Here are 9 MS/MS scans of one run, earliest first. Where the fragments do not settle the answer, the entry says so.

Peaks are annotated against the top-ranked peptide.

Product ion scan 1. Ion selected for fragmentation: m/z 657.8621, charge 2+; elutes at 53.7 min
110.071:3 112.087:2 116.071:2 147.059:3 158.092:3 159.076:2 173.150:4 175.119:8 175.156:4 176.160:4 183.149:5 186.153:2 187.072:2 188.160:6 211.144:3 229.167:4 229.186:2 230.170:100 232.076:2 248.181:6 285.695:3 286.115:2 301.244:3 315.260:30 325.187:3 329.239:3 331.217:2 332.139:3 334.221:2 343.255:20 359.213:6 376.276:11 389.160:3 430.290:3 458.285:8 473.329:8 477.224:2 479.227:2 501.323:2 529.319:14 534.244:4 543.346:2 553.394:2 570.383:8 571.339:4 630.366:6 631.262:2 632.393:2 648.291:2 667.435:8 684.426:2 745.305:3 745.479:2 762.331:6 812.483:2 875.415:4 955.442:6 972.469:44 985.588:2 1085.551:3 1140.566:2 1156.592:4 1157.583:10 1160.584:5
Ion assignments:
175.12	y1 +R
477.22	y4 +AGC[+71.0371]
534.24	y5 +G
648.29	y6 +N
762.33	y7 +N
875.42	y8 +L
972.47	y9 +P
343.26	b1 +[+229.1629]-I
553.39	b3 +PL
667.44	b4 +N
158.09	y1-17
332.14	y2-17
389.16	y3-17
631.26	y6-17
745.31	y7-17
955.44	y9-17
315.26	a1
286.12	int NNG
325.19	int PLN
112.09	immonium R-17
230.17	cleaved tag
Interpretation: [+229.1629]-IPLNNGAGC[+71.0371]R (strong, 90%)
Protein match: Endoplasmic reticulum-Golgi intermediate compartment protein 1 (ERGIC1, Q969X5); Residues: 107-116
Looks chimeric with: (+229.16)-NNLIQQK(+229.16), 2+, precursor 658.41. Ions: y1 376.28, b3 571.34, y3 632.39, b4 684.43, y4 745.48, b5 812.48

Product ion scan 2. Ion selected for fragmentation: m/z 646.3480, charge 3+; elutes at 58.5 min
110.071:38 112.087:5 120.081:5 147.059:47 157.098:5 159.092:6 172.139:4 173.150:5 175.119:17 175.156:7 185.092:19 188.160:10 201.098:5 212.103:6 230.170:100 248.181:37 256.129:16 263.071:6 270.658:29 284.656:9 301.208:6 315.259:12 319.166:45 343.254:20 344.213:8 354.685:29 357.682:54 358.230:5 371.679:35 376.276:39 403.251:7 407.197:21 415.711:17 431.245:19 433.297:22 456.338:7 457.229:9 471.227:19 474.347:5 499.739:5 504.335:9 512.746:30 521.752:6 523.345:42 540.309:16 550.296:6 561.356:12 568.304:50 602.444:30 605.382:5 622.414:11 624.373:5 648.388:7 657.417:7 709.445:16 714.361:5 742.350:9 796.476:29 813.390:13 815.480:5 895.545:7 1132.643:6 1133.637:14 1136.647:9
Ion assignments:
376.28	y1 +K[+229.1629]
523.35	y2 +F
622.41	y3 +V
709.45	y4 +S
796.48	y5 +S
895.55	y6 +V
344.21	b1 +[+229.1629]-N
431.25	b2 +S
568.30	b3 +H
284.66	b3(2+)
742.35	b4 +C[+71.0371]
371.68	b4(2+)
813.39	b5 +A
407.20	b5(2+)
471.23	b6(2+) +Q
521.75	b7(2+) +T
605.38	y3-17
550.30	b3-18
512.75	b7-18(2+)
403.25	a2
540.31	a3
110.07	immonium H
120.08	immonium F
230.17	cleaved tag
Interpretation: [+229.1629]-NSHC[+71.0371]AQTVSSVFK[+229.1629] (strong, 90%)
Protein match: HEAT repeat-containing protein 1 (HEATR1, Q9H583); Residues: 1140-1152

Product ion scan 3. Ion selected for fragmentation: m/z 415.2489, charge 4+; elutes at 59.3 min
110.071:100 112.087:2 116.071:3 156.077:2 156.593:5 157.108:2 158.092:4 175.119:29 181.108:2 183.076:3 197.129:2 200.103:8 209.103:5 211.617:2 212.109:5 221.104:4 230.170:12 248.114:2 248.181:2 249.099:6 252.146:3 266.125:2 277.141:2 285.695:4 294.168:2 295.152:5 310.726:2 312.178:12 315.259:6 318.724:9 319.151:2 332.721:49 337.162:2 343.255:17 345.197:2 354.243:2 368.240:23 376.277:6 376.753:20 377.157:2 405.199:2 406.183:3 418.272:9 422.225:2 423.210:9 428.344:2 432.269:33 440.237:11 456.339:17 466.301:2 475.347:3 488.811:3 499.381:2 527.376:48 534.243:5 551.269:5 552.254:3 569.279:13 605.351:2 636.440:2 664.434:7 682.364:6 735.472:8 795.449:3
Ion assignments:
175.12	y1 +R
312.18	y2 +H
156.59	y2(2+)
440.24	y3 +Q
569.28	y4 +E
682.36	y5 +L
795.45	y6 +L
343.26	b1 +(+229.16)-I
456.34	b2 +I
527.38	b3 +A
664.43	b4 +H
332.72	b4(2+)
735.47	b5 +A
368.24	b5(2+)
432.27	b6(2+) +Q
488.81	b7(2+) +L
157.11	y1-18
158.09	y1-17
294.17	y2-18
295.15	y2-17
422.23	y3-18
423.21	y3-17
212.11	y3-17(2+)
551.27	y4-18
552.25	y4-17
315.26	a1
428.34	a2
499.38	a3
636.44	a4
181.11	int AH-28
200.10	int AQ
209.10	int AH
266.13	int QH
337.16	int HAQ
110.07	immonium H
112.09	immonium R-17
230.17	cleaved tag
Interpretation: (+229.16)-IIAHAQLLEQHR (very strong, 99%)
Theoretical neutral mass: 1656.9627 Da; Protein match: Multifunctional protein CAD (CAD, P27708); Residues: 843-854

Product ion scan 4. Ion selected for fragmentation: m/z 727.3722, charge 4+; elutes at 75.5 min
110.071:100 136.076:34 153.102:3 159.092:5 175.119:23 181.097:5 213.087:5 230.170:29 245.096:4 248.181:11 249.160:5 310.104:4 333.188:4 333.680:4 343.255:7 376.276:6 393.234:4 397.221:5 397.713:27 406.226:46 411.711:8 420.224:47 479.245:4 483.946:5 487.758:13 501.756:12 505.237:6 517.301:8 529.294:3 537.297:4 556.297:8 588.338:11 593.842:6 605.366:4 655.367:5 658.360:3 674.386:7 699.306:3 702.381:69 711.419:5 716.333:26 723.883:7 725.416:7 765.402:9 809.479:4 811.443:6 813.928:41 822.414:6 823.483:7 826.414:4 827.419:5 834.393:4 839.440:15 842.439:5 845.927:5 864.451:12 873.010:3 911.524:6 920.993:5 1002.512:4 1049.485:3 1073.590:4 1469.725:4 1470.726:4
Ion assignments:
175.12	y1 +R
505.24	y5
716.33	y7 +PN
1073.59	y8 +K[+229.1629]
537.30	y8(2+)
593.84	y9(2+) +L
658.36	y10(2+) +E
723.88	y11(2+) +M
845.93	y13(2+) +PM[+15.9949]
343.26	b1 +[+229.1629]-I
517.30	b2 +C[+71.0371]
588.34	b3 +A
702.38	b4 +N
839.44	b5 +H
420.22	b5(2+)
1002.51	b6 +Y
501.76	b6(2+)
699.31	y7-17
813.93	y13-64(2+)
822.41	b5-17
411.71	b5-17(2+)
674.39	a4
811.44	a5
245.10	int PM[+15.9949]
110.07	immonium H
136.08	immonium Y
230.17	cleaved tag
Interpretation: [+229.1629]-IC[+71.0371]ANHYITPM[+15.9949]MELK[+229.1629]PNAGSDR (moderate, 80%); or [+229.1629]-IC[+71.0371]ANHYITPMM[+15.9949]ELK[+229.1629]PNAGSDR (very weak, 10%)
Positional isomers that this scan does not fully resolve.
Protein match: Ran-specific GTPase-activating protein (RANBP1, P43487); Residues: 98-118

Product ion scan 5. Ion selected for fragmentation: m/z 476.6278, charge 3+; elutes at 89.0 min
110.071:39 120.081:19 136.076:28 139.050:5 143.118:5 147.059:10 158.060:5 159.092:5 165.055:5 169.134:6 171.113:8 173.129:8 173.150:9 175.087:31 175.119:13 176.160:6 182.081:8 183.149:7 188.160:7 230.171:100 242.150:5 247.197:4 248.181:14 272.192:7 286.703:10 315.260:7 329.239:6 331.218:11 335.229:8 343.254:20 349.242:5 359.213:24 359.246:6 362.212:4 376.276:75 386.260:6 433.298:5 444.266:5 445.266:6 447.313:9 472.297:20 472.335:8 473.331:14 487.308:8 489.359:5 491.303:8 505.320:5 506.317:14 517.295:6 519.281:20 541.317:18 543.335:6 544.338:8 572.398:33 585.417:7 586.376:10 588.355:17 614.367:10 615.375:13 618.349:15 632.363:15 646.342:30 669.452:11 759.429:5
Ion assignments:
376.28	y1 +K[+229.1629]
572.40	y3 +PV
286.70	y3(2+)
669.45	y4 +P
335.23	y4(2+)
359.21	b1 +[+229.1629]-E
472.30	b2 +L
646.34	b3 +C[+71.0371]
759.43	b4 +L
331.22	a1
618.35	a3
230.17	cleaved tag
Interpretation: [+229.1629]-ELC[+71.0371]LPPVK[+229.1629] (strong, 90%)
Protein match: Iron-sulfur cluster assembly enzyme ISCU (ISCU, Q9H1K1); Residues: 128-135

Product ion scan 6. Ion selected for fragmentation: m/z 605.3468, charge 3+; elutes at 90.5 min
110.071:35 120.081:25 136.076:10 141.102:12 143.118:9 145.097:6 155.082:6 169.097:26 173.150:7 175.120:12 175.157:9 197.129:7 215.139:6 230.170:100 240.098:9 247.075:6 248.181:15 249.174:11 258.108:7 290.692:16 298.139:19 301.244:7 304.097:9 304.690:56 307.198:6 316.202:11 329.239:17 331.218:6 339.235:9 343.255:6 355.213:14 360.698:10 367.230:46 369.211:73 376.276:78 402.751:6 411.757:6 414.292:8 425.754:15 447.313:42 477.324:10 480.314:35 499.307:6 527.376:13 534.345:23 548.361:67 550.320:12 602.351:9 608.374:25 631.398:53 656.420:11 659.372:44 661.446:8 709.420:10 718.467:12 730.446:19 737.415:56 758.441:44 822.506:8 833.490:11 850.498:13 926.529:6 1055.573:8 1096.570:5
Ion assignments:
376.28	y1 +K(+229.16)
447.31	y2 +A
548.36	y3 +T
661.45	y4 +L
718.47	y5 +G
833.49	y6 +D
367.23	b1 +(+229.16)-H
480.31	b2 +L
608.37	b3 +Q
304.69	b3(2+)
737.42	b4 +E
369.21	b4(2+)
850.50	b5 +L
425.75	b5(2+)
1096.57	b7 +MD
360.70	b4-17(2+)
339.24	a1
709.42	a4
822.51	a5
197.13	int LT-18
215.14	int LT
240.10	int QE-18
247.08	int MD
258.11	int QE
304.10	int MDG
110.07	immonium H
230.17	cleaved tag
Interpretation: (+229.16)-HLQELMDGLTAK(+229.16) (very strong, 99%)
Theoretical neutral mass: 1813.0173 Da; Protein match: DNA topoisomerase I, mitochondrial (TOP1MT, Q969P6); Residues: 412-423
Looks chimeric with: (+229.16)-VWSGVPAEMPGTK(+229.16), 3+, precursor 606.34. Ions: y2 477.32, y3 534.35, b3 602.35, y4 631.40, b4 659.37, b5 758.44, b7 926.53, b8 1055.57

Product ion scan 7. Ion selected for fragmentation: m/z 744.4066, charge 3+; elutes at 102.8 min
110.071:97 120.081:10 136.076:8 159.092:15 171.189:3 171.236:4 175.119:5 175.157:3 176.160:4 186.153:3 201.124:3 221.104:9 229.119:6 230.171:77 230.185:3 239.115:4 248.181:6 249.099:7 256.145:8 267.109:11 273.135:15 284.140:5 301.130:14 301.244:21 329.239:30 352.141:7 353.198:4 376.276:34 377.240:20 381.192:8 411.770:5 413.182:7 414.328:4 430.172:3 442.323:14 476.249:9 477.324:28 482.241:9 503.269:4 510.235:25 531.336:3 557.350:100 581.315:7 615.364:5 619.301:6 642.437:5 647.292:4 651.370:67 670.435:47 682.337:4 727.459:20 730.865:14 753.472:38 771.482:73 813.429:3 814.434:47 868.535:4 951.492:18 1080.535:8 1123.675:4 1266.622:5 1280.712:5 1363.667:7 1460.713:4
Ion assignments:
376.28	y1 +K[+229.1629]
477.32	y2 +T
651.37	y3 +C[+71.0371]
814.43	y4 +Y
951.49	y5 +H
476.25	y5(2+)
1080.54	y6 +E
1266.62	y7 +W
1363.67	y8 +P
682.34	y8(2+)
1460.71	y9 +P
730.87	y9(2+)
329.24	b1 +[+229.1629]-V
442.32	b2 +I
557.35	b3 +D
670.44	b4 +L
771.48	b5 +T
868.54	b6 +P
1280.71	b9 +PWE
753.47	b5-18
301.24	a1
414.33	a2
642.44	a4
201.12	int ID-28
229.12	int ID
239.12	int EH-28
249.10	int EH-18
256.15	int PW-28
267.11	int EH
273.14	int HY-28
284.14	int PW
301.13	int HY
381.19	int PPW
413.18	int PWE
430.17	int EHY
482.24	int TPPW
510.24	int PPWE
647.29	int PPWEH
110.07	immonium H
136.08	immonium Y
159.09	immonium W
230.17	cleaved tag
Interpretation: [+229.1629]-VIDLTPPWEHYC[+71.0371]TK[+229.1629] (strong, 90%)
Protein match: Auxilin (DNAJC6, O75061); Residues: 371-384

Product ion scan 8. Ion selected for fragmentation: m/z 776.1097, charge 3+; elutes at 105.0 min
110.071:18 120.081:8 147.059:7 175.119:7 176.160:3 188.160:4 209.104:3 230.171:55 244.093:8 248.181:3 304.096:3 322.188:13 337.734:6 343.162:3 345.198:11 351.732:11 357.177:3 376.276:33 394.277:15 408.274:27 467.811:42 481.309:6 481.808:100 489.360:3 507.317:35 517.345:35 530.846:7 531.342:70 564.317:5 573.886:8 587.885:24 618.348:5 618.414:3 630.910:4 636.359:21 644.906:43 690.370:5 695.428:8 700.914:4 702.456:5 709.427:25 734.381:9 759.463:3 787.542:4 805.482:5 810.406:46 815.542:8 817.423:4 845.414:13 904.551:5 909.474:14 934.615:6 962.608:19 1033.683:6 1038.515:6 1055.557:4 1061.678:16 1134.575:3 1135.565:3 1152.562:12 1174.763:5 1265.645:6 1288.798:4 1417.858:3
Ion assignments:
376.28	y1 +K[+229.1629]
507.32	y2 +M
636.36	y3 +E
810.41	y4 +C[+71.0371]
909.47	y5 +V
1038.52	y6 +E
1152.56	y7 +N
1265.65	y8 +I
345.20	b1 +[+229.1629]-D
702.46	b2 +K[+229.1629]
351.73	b2(2+)
815.54	b3 +L
408.27	b3(2+)
962.61	b4 +F
481.81	b4(2+)
1061.68	b5 +V
531.34	b5(2+)
1174.76	b6 +I
587.89	b6(2+)
1288.80	b7 +N
644.91	b7(2+)
1417.86	b8 +E
709.43	b8(2+)
618.35	y3-18
700.91	b8-17(2+)
787.54	a3
934.62	a4
1033.68	a5
244.09	int NE
304.10	int C[+71.0371]E
343.16	int NEV
357.18	int INE
618.41	int K[+229.1629]LF
120.08	immonium F
230.17	cleaved tag
Interpretation: [+229.1629]-DK[+229.1629]LFVINEVC[+71.0371]EMK[+229.1629] (strong, 90%)
Protein match: Ribosome biogenesis protein BRX1 homolog (BRIX1, Q8TDN6); Residues: 98-110

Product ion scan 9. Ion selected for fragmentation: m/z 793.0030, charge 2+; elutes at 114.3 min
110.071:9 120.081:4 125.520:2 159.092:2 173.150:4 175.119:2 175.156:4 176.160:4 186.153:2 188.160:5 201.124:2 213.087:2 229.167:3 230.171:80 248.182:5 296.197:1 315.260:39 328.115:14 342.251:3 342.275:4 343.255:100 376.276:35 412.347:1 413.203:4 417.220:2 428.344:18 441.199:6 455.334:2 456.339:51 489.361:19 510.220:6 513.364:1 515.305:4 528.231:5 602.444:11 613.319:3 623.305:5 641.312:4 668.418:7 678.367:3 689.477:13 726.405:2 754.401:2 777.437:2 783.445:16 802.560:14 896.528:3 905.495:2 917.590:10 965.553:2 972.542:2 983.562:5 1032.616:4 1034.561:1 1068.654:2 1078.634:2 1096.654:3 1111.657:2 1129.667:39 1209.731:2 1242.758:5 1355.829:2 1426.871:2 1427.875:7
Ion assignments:
376.28	y1 +K(+229.16)
489.36	y2 +L
602.44	y3 +L
689.48	y4 +S
802.56	y5 +L
917.59	y6 +D
1032.62	y7 +D
1129.67	y8 +P
1242.76	y9 +I
343.26	b1 +(+229.16)-L
456.34	b2 +I
668.42	b4 +PD
783.45	b5 +D
896.53	b6 +L
983.56	b7 +S
1096.65	b8 +L
1209.73	b9 +L
1111.66	y8-18
965.55	b7-18
1078.63	b8-18
315.26	a1
428.34	a2
1068.65	a8
201.12	int LS
213.09	int PD
328.12	int PDD
441.20	int IPDD
528.23	int PDDLS
641.31	int PDDLSL
230.17	cleaved tag
Interpretation: (+229.16)-LIPDDLSLLK(+229.16) (very strong, 99%)
Theoretical neutral mass: 1583.9904 Da; Protein match: NFATC2-interacting protein (NFATC2IP, Q8NCF5); Residues: 136-145

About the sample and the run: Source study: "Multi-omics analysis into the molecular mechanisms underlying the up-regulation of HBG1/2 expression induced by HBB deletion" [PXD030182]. Taxon: Homo sapiens. FASP trypsin digestion, 6-plex TMT labelling, HPLC peptide fractionation, TiO2 phosphopeptide enrichment; nano-LC (EASY-nLC 1000) C18 gradient with formic acid/acetonitrile, Orbitrap Exploris 480, DDA top-15 HCD. Sample details: strain: HUDEP2; material: cells; mixed conditions: wild type and HBB knockout. Proteins were proteolysed with trypsin. The method of fragmentation was HCD.